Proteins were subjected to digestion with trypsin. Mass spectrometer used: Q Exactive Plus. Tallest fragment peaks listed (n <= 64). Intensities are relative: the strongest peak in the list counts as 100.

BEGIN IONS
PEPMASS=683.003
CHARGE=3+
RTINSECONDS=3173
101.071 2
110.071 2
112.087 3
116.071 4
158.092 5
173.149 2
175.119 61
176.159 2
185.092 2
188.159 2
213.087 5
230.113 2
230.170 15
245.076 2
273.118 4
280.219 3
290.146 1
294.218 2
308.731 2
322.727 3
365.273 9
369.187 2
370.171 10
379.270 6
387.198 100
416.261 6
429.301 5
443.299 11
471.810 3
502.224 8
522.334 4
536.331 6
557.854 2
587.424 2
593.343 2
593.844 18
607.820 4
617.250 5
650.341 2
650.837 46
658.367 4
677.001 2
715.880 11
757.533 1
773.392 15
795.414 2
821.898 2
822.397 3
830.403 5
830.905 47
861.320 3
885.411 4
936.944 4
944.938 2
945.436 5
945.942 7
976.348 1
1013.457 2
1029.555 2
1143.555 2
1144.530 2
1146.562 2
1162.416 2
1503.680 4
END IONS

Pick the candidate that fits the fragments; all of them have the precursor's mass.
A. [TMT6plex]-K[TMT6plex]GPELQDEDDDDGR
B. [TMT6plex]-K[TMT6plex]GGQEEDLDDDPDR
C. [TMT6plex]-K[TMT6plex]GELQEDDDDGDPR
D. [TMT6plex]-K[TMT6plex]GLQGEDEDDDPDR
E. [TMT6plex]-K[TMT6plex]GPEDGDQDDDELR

Answer: D, [TMT6plex]-K[TMT6plex]GLQGEDEDDDPDR.

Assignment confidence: almost certain
Matched peaks: 175.119 = y1; 290.146 = y2; 387.198 = y3; 502.224 = y4; 617.250 = y5; 861.320 = y7; 976.348 = y8; 1162.416 = y10; 587.424 = b1; 294.218 = b1++; 322.727 = b2++; 757.533 = b3; 379.270 = b3++; 443.299 = b4++; 471.810 = b5++; 536.331 = b6++; 593.844 = b7++; 658.367 = b8++; 715.880 = b9++; 773.392 = b10++; 830.905 = b11++; 936.944 = b13++; 158.092 = y1-NH3; 273.118 = y2-NH3; 369.187 = y3-H2O; 370.171 = y3-NH3; 821.898 = b11-H2O++; 822.397 = b11-NH3++; 677.001 = precursor-H2O+++; 185.092 = int(DP-CO); 213.087 = int(DP); 245.076 = int(ED); 101.071 = imm(Q); 112.087 = imm(R-NH3); 230.170 = tag ion